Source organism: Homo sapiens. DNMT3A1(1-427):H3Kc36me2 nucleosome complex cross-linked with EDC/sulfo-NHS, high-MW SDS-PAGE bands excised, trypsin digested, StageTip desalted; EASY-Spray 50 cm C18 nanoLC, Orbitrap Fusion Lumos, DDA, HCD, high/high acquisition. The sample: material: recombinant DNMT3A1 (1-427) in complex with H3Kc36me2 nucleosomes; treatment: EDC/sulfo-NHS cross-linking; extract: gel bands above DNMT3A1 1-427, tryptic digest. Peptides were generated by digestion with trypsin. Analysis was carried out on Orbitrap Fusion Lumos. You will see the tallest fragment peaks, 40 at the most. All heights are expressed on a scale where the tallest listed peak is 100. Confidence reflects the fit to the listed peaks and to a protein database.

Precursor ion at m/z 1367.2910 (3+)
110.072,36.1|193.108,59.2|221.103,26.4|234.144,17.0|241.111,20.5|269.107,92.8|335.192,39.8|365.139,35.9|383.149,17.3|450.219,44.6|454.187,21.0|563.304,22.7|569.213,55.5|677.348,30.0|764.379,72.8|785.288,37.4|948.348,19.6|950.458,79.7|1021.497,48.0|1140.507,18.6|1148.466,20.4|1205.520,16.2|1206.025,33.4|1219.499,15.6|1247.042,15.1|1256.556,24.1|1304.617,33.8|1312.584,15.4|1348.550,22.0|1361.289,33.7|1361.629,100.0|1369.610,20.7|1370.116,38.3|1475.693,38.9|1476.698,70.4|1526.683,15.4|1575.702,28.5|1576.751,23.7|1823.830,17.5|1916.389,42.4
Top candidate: no peptide assigned
Neutral mass: 4098.851 Da